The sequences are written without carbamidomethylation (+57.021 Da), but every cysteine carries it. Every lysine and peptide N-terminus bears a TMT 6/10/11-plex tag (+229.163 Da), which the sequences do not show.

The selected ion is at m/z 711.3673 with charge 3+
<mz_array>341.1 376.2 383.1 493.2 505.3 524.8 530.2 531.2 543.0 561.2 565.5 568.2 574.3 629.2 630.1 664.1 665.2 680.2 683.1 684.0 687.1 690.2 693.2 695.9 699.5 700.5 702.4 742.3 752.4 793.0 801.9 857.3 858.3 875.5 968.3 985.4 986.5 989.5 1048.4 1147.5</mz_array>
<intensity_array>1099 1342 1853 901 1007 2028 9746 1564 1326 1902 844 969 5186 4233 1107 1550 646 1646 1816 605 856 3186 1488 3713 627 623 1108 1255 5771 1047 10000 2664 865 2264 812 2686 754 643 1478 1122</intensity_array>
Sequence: ETTFPDQVQDLVFNLH - 0.99
Modified residues: only the fixed ones
Molecular formula: C94[13C]4H147N22[15N]O30
Calculated mass: 2131.0789 Da
Bonds covered: 10 of 15
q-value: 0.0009
Source protein: Dedicator of cytokinesis protein 7 (DOCK7, Q96N67)
Position in protein: 1635-1650
Taxon: Homo sapiens
Observed mass: 2131.080 Da
Termini: one end was not made by the enzyme
Residues whose order the peaks leave open: E1-T3, F4-P5, D6-Q7, N14-L15
Peak assignments: 801.9 is b12²⁺; 530.2 is y4; 752.4 is b11²⁺; 574.3 is b8²⁺; 629.2 is y5; 695.9 is b10²⁺; 690.2 is b4-H2O; 985.4 is y8; 857.3 is y7; 875.5 is b13²⁺; 524.8 is b7²⁺; 561.2 is b3; 383.1 is y3; 680.2 is a4; 531.2 is y4 M+1; 664.1 is y11²⁺; 1048.4 is b7; 543.0 is y9²⁺; 742.3 is y6; 1147.5 is b8; 630.1 is y5 M+1; 793.0 is b12-H2O²⁺; 493.2 is y8²⁺; 858.3 is y7 M+1; 968.3 is y8-NH3; 986.5 is y8 M+1; 989.5 is b15²⁺

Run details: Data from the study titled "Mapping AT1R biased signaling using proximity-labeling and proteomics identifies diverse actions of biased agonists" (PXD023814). The sample originates from Homo sapiens. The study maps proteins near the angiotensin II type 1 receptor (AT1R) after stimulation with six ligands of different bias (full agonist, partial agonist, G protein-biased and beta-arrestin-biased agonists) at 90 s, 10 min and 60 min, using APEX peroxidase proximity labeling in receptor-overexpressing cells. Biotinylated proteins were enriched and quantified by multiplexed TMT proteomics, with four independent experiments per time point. Sample conditions: material: cells (streptavidin-enriched proximity-labeled proteins); genotype: doxycycline-inducible AT1R-APEX overexpression; extract: biotin-streptavidin enrichment; method: TMT multiplexed labeling, Orbitrap. Peptides were generated by digestion with trypsin. MS2 fragmentation method: CID. Fragment m/z values are accurate only to about 0.5.